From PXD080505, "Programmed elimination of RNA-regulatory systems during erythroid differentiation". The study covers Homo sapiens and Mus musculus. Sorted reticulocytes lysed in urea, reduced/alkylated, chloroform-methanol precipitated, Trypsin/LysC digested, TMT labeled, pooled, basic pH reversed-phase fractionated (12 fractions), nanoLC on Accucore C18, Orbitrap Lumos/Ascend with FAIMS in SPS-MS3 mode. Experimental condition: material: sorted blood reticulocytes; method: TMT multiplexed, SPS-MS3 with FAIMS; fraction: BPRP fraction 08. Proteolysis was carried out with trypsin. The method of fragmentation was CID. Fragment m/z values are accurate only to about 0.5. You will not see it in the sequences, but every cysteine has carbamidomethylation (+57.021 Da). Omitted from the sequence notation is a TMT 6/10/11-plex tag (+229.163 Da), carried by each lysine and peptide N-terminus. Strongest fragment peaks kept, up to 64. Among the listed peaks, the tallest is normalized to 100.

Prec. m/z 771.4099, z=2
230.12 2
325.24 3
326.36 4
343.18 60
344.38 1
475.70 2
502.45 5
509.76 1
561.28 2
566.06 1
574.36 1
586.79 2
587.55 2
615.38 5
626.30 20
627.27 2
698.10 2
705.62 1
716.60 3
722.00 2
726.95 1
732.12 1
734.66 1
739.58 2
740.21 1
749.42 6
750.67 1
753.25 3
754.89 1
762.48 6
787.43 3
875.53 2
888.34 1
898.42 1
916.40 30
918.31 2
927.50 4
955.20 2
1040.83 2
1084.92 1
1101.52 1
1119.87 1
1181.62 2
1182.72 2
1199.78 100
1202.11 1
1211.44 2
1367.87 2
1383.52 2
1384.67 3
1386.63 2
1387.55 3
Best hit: TGNLTAEPADPAR, probability 0.99
Mods: only the fixed ones
Formula: C62[13C]4H109N18[15N]O23
Precursor mass error: +0.3 ppm
Intensity explained: 81%
Bonds covered: 8 of 12
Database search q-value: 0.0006
Protein match: Codanin-1 (Cdan1, Q8CC12)
Residues: 288-300
Organism: Mus musculus
Precursor neutral mass: 1540.805 Da
Residues whose order the peaks leave open: G2-N3, P8-D10, P11-A12
Labelled peaks:
- y3, 343.18
- y6, 626.30
- y9, 927.50
- y12, 1211.44
- b3, 502.45
- b4, 615.38
- b5, 716.60
- b6, 787.43
- b7, 916.40
- b10, 1199.78
- b12, 1367.87
- y3-H2O, 325.24
- y3-NH3, 326.36
- b10-H2O, 1181.62
- a4, 587.55
- prec-H2O^2, 762.48
- y6+i, 627.27